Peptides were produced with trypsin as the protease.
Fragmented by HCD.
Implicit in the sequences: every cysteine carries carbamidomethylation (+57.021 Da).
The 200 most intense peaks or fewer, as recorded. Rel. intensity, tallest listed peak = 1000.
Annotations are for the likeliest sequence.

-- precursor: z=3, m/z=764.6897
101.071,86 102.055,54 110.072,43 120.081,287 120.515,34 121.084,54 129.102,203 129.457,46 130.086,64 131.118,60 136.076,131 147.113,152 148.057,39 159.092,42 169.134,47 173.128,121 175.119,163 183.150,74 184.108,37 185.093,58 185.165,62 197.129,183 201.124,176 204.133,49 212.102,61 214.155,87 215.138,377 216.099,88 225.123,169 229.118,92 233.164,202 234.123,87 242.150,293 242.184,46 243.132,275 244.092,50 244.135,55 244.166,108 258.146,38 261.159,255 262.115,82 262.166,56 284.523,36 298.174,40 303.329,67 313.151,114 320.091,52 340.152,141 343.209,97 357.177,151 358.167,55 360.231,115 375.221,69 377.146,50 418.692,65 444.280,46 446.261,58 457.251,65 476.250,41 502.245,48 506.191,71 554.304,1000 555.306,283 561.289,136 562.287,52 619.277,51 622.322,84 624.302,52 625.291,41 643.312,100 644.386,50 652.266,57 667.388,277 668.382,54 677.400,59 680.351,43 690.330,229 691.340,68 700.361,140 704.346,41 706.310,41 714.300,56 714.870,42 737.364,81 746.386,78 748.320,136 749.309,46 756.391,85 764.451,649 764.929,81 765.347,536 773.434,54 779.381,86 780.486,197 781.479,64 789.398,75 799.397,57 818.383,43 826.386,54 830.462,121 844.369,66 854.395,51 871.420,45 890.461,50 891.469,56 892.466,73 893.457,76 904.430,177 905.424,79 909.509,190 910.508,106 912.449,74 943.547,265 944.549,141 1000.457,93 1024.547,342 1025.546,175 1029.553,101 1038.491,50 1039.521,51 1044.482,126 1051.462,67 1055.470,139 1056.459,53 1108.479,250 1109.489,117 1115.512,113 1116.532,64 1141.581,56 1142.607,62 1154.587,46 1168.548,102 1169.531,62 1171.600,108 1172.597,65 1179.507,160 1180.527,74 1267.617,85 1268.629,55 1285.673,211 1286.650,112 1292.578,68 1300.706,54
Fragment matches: 147.113 -> y(1), 375.221 -> y(3), 446.261 -> y(4), 561.289 -> y(5), 690.330 -> y(6), 789.398 -> y(7), 904.430 -> y(8), 1051.462 -> y(9), 1108.479 -> y(10), 1179.507 -> y(11), 243.132 -> b(2), 358.167 -> b(3), 1000.457 -> b(9), 129.102 -> y(1)-H2O, 130.086 -> y(1)-NH3, 1044.482 -> y(10)-CH4SO, 225.123 -> b(2)-H2O, 340.152 -> b(3)-H2O, 854.395 -> b(8)-H2O, 102.055 -> a(1), 215.138 -> a(2), 242.150 -> internal-LAG, 313.151 -> internal-PSQ, 320.091 -> internal-GM(+15.99)D, 101.071 -> imm. Q, 244.135 -> b(2) isotope, 562.287 -> y(5) isotope, 1109.489 -> y(10) isotope
Peptide call: EIDPSQTTQLAGM(+15.99)DVEDALDK
Match confidence: 99%
Runners-up: none found
Modified residues: oxidation on M13; Formula: C94H154N24O40S; Theoretical neutral mass: 2291.0475 Da; Backbone bonds with an ion: 13 of 20; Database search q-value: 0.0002; Precursor neutral mass: 2291.047 Da; Residues the ladder does not order: E1-I2, P4-Q9, L19-D20
Probably mixed in: IENFDELIPNPAR, charge 2, m/z 764.39; its peaks: 175.119 -> y(1), 343.209 -> y(3), 357.177 -> b(3), 457.251 -> y(4), 554.304 -> y(5), 667.388 -> y(6), 909.509 -> y(8), 1024.547 -> y(9)